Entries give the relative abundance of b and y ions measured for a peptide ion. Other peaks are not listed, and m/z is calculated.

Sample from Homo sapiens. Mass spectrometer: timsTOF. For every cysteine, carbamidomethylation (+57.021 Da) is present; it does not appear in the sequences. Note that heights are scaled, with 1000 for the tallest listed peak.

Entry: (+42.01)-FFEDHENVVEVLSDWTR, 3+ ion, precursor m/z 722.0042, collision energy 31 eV
m_z = 389.198 | rel_int = 383 | ann = y(6)++
m_z = 438.732 | rel_int = 339 | ann = y(7)++
m_z = 462.246 | rel_int = 271 | ann = y(3)
m_z = 481.188 | rel_int = 1000 | ann = b(7)++
m_z = 503.254 | rel_int = 361 | ann = y(8)++
m_z = 530.722 | rel_int = 285 | ann = b(8)++
m_z = 577.273 | rel_int = 437 | ann = y(4)
m_z = 580.256 | rel_int = 632 | ann = b(9)++
m_z = 581.224 | rel_int = 173 | ann = b(4)
m_z = 644.778 | rel_int = 754 | ann = b(10)++
m_z = 664.305 | rel_int = 451 | ann = y(5)
m_z = 694.312 | rel_int = 339 | ann = b(11)++
m_z = 750.854 | rel_int = 332 | ann = b(12)++
m_z = 777.389 | rel_int = 408 | ann = y(6)
m_z = 876.457 | rel_int = 267 | ann = y(7)
m_z = 961.369 | rel_int = 202 | ann = b(7)
m_z = 995.447 | rel_int = 354 | ann = b(16)++
m_z = 1005.500 | rel_int = 256 | ann = y(8)
m_z = 1060.437 | rel_int = 300 | ann = b(8)
m_z = 1104.568 | rel_int = 177 | ann = y(9)
m_z = 1159.505 | rel_int = 108 | ann = b(9)
m_z = 1288.548 | rel_int = 116 | ann = b(10)

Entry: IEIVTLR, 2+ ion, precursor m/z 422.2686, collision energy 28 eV
m_z = 243.134 | rel_int = 636 | ann = b(2)
m_z = 288.203 | rel_int = 604 | ann = y(2)
m_z = 389.251 | rel_int = 181 | ann = y(3)
m_z = 488.319 | rel_int = 219 | ann = y(4)
m_z = 601.403 | rel_int = 1000 | ann = y(5)
m_z = 730.446 | rel_int = 703 | ann = y(6)

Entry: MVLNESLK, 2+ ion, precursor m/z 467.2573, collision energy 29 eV
m_z = 260.197 | rel_int = 562 | ann = y(2)
m_z = 347.229 | rel_int = 1000 | ann = y(3)
m_z = 476.271 | rel_int = 462 | ann = y(4)
m_z = 590.314 | rel_int = 307 | ann = y(5)
m_z = 703.398 | rel_int = 670 | ann = y(6)
m_z = 802.467 | rel_int = 231 | ann = y(7)

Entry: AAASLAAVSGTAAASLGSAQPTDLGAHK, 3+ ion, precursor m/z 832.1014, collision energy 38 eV
m_z = 214.119 | rel_int = 190 | ann = b(3)
m_z = 301.151 | rel_int = 320 | ann = b(4)
m_z = 355.209 | rel_int = 383 | ann = y(3)
m_z = 412.230 | rel_int = 312 | ann = y(4)
m_z = 414.235 | rel_int = 213 | ann = b(5)
m_z = 419.725 | rel_int = 565 | ann = y(8)++
m_z = 485.272 | rel_int = 217 | ann = b(6)
m_z = 519.272 | rel_int = 613 | ann = y(10)++
m_z = 525.314 | rel_int = 304 | ann = y(5)
m_z = 556.309 | rel_int = 344 | ann = b(7)
m_z = 562.788 | rel_int = 494 | ann = y(11)++
m_z = 591.299 | rel_int = 387 | ann = y(12)++
m_z = 640.341 | rel_int = 439 | ann = y(6)
m_z = 655.377 | rel_int = 423 | ann = b(8)
m_z = 691.357 | rel_int = 249 | ann = y(14)++
m_z = 726.876 | rel_int = 455 | ann = y(15)++
m_z = 741.389 | rel_int = 241 | ann = y(7)
m_z = 742.409 | rel_int = 435 | ann = b(9)
m_z = 762.394 | rel_int = 375 | ann = y(16)++
m_z = 797.913 | rel_int = 372 | ann = y(17)++
m_z = 838.442 | rel_int = 522 | ann = y(8)
m_z = 848.437 | rel_int = 300 | ann = y(18)++
m_z = 876.947 | rel_int = 245 | ann = y(19)++
m_z = 900.479 | rel_int = 589 | ann = b(11)
m_z = 920.463 | rel_int = 644 | ann = y(20)++
m_z = 966.500 | rel_int = 308 | ann = y(9)
m_z = 969.998 | rel_int = 514 | ann = y(21)++
m_z = 971.516 | rel_int = 332 | ann = b(12)
m_z = 1005.516 | rel_int = 506 | ann = y(22)++
m_z = 1037.537 | rel_int = 158 | ann = y(10)
m_z = 1041.035 | rel_int = 1000 | ann = y(23)++
m_z = 1042.553 | rel_int = 174 | ann = b(13)
m_z = 1097.577 | rel_int = 779 | ann = y(24)++
m_z = 1124.569 | rel_int = 743 | ann = y(11)
m_z = 1141.093 | rel_int = 324 | ann = y(25)++
m_z = 1174.596 | rel_int = 194 | ann = b(27)++
m_z = 1176.611 | rel_int = 285 | ann = y(26)++
m_z = 1181.591 | rel_int = 273 | ann = y(12)
m_z = 1381.707 | rel_int = 134 | ann = y(14)
m_z = 1523.781 | rel_int = 130 | ann = y(16)

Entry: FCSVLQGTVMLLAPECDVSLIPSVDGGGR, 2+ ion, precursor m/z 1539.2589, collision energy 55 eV
m_z = 744.363 | rel_int = 458 | ann = y(8)
m_z = 857.448 | rel_int = 667 | ann = y(9)
m_z = 992.487 | rel_int = 875 | ann = b(9)
m_z = 1236.612 | rel_int = 1000 | ann = b(11)
m_z = 1420.733 | rel_int = 823 | ann = b(13)

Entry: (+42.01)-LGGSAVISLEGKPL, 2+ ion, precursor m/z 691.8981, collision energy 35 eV
m_z = 229.155 | rel_int = 259 | ann = y(2)
m_z = 270.145 | rel_int = 364 | ann = b(3)
m_z = 357.177 | rel_int = 791 | ann = b(4)
m_z = 357.250 | rel_int = 518 | ann = y(3)
m_z = 428.214 | rel_int = 1000 | ann = b(5)
m_z = 527.282 | rel_int = 923 | ann = b(6)
m_z = 543.314 | rel_int = 127 | ann = y(5)
m_z = 640.366 | rel_int = 327 | ann = b(7)
m_z = 656.398 | rel_int = 527 | ann = y(6)
m_z = 727.398 | rel_int = 264 | ann = b(8)
m_z = 743.430 | rel_int = 577 | ann = y(7)
m_z = 856.514 | rel_int = 668 | ann = y(8)
m_z = 955.582 | rel_int = 309 | ann = y(9)
m_z = 969.525 | rel_int = 482 | ann = b(10)
m_z = 1026.547 | rel_int = 236 | ann = b(11)
m_z = 1026.619 | rel_int = 377 | ann = y(10)
m_z = 1113.651 | rel_int = 309 | ann = y(11)
m_z = 1227.694 | rel_int = 100 | ann = y(13)

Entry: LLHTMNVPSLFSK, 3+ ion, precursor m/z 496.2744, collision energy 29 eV
m_z = 339.695 | rel_int = 1000 | ann = y(6)++
m_z = 364.234 | rel_int = 702 | ann = b(3)
m_z = 381.213 | rel_int = 136 | ann = y(3)
m_z = 465.282 | rel_int = 456 | ann = b(4)
m_z = 581.329 | rel_int = 717 | ann = y(5)
m_z = 596.323 | rel_int = 461 | ann = b(5)
m_z = 678.382 | rel_int = 340 | ann = y(6)
m_z = 687.366 | rel_int = 450 | ann = y(12)++
m_z = 710.365 | rel_int = 791 | ann = b(6)
m_z = 809.434 | rel_int = 241 | ann = b(7)
m_z = 891.493 | rel_int = 843 | ann = y(8)

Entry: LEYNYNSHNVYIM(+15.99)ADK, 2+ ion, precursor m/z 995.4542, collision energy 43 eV
m_z = 262.140 | rel_int = 1000 | ann = y(2)
m_z = 480.212 | rel_int = 274 | ann = y(4)
m_z = 520.240 | rel_int = 804 | ann = b(4)
m_z = 593.296 | rel_int = 549 | ann = y(5)
m_z = 683.304 | rel_int = 569 | ann = b(5)
m_z = 756.360 | rel_int = 706 | ann = y(6)
m_z = 855.428 | rel_int = 451 | ann = y(7)
m_z = 884.378 | rel_int = 225 | ann = b(7)
m_z = 969.471 | rel_int = 490 | ann = y(8)
m_z = 1193.562 | rel_int = 461 | ann = y(10)
m_z = 1234.549 | rel_int = 520 | ann = b(10)